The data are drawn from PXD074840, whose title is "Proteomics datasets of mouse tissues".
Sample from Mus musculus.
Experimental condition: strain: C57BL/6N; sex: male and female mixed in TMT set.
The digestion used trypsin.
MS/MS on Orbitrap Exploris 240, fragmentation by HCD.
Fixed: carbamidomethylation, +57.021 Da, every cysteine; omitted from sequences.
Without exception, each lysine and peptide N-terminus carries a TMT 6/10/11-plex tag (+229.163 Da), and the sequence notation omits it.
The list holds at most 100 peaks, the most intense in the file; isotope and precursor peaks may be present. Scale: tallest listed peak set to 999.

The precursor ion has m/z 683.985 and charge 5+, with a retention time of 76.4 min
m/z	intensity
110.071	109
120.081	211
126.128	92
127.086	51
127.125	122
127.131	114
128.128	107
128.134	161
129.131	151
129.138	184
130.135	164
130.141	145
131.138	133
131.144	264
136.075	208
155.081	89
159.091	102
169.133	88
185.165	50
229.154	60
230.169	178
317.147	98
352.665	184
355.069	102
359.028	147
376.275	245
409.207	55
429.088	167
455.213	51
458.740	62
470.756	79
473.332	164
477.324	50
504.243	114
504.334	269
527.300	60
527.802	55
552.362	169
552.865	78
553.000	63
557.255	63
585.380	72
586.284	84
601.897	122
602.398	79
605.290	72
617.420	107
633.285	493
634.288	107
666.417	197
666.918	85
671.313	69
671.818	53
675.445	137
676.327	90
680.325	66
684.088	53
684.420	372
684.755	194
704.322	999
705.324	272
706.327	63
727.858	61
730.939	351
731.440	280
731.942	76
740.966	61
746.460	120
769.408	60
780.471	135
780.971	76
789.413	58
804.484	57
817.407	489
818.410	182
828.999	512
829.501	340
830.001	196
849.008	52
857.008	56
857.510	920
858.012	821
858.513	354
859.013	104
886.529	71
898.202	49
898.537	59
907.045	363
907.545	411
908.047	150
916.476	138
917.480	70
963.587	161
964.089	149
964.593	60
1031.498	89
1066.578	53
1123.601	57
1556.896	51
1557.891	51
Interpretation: GGCEAIVDTGTSLLVGPVEEVKELQK [99%]
Mods: only the fixed ones; Molecular formula: C141[13C]12H258N33[15N]3O48S; Theoretical neutral mass: 3414.8889 Da; Bond coverage: 19 of 25; Observed mass: 3414.889 Da; Stretches of unproven order: G1-C3, T9-L13
Explained peaks:
  376.275 y1
  504.334 y2
  617.420 y3
  746.460 y4
  552.362 y5²⁺
  601.897 y6²⁺
  666.417 y7²⁺
  730.939 y8²⁺
  780.471 y9²⁺
  828.999 y10²⁺
  553.000 y10³⁺
  857.510 y11²⁺
  907.045 y12²⁺
  963.587 y13²⁺
  504.243 b3
  633.285 b4
  704.322 b5
  817.407 b6
  916.476 b7
  1031.498 b8
  605.290 a4
  676.327 a5
  789.413 a6
  127.086 int(GP-CO)
  155.081 int(GP)
  455.213 int(PVEE)
  230.169 intact tag
  126.128 tag reporter
  127.125 tag reporter
  127.131 tag reporter
  128.128 tag reporter
  128.134 tag reporter
  129.131 tag reporter
  129.138 tag reporter
  130.135 tag reporter
  130.141 tag reporter
  131.138 tag reporter
  131.144 tag reporter
  552.865 y5²⁺ 13C
  602.398 y6²⁺ 13C
  634.288 b4 13C
  666.918 y7²⁺ 13C
  705.324 b5 13C
  706.327 b5 13C2
  731.440 y8²⁺ 13C
  731.942 y8²⁺ 13C2
  780.971 y9²⁺ 13C
  818.410 b6 13C
  829.501 y10²⁺ 13C
  830.001 y10²⁺ 13C2
  858.012 y11²⁺ 13C
  858.513 y11²⁺ 13C2
  859.013 y11²⁺ 13C3
  907.545 y12²⁺ 13C
  908.047 y12²⁺ 13C2
  917.480 b7 13C
  964.089 y13²⁺ 13C
  964.593 y13²⁺ 13C2